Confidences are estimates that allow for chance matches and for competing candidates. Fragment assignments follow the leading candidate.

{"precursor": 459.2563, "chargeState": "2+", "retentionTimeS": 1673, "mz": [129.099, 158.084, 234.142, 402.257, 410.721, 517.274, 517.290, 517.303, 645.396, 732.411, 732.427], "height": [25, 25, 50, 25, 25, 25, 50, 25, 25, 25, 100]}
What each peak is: {"y2": 234.142, "y5": 517.303, "y6": 645.396, "y7": 732.427}
Suggested sequence: NASKPSVSK (prob. 0.99)
PTMs: none
Chemical formula: C38H68N12O14
Mass error: +0.3 ppm
Share of listed intensity explained: 50%
Bonds covered: 4 of 8
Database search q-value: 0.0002
Order taken from the database: N1-A2, P5-V7, S8-K9

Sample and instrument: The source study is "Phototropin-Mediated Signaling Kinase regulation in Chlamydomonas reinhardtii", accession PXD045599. Biological source: Chlamydomonas reinhardtii. The proteins had been digested by trypsin. Spectra from TripleTOF 5600.